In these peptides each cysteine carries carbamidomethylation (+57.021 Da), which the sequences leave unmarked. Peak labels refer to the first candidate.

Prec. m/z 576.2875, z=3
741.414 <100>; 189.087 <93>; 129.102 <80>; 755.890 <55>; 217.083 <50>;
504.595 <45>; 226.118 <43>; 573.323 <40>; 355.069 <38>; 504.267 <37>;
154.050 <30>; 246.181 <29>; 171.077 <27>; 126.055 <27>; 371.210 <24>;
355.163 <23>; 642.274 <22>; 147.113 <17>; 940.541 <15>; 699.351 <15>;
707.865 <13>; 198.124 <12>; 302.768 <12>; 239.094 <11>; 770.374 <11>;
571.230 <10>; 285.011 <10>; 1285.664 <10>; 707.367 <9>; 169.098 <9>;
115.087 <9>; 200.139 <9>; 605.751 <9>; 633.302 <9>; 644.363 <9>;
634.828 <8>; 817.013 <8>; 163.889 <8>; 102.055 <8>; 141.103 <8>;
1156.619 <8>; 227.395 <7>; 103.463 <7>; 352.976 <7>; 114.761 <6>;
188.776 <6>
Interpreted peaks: 147.113 (y1), 246.181 (y2), 573.323 (y5), 644.363 (y6), 741.414 (y7), 371.210 (y7^2), 940.541 (y9), 1156.619 (y11), 1285.664 (y12), 707.367 (y13^2), 755.890 (y14^2), 217.083 (b2), 571.230 (b5), 129.102 (y1-H2O), 634.828 (y12-NH3^2), 189.087 (a2), 141.103 (int. PA-CO), 169.098 (int. PA), 198.124 (int. PQ-CO), 200.139 (int. AK), 226.118 (int. PQ), 355.163 (int. EPQ), 642.274 (int. PQESEA), 102.055 (E immonium), 707.865 (y13^2 isotope)
Best hit: SEPQESEAKPAPTEVK
Estimated probability: 0.99
Close rivals: none close
Modifications: none; Molecular formula: C73H119N19O29; Monoisotopic mass: 1725.8421 Da; Error: -0.8 ppm; Intensity explained: 68%; Precursor neutral mass: 1725.841 Da

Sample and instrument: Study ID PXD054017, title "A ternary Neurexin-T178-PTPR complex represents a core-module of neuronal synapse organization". Species listed for the study: Mus musculus and Rattus norvegicus. Experimental condition: genotype: T178B knockdown (shRNA); treatment: affinity purification with anti-PTPRS; method: Q Exactive HF-X, HCD top25. Peptides were generated by digestion with trypsin.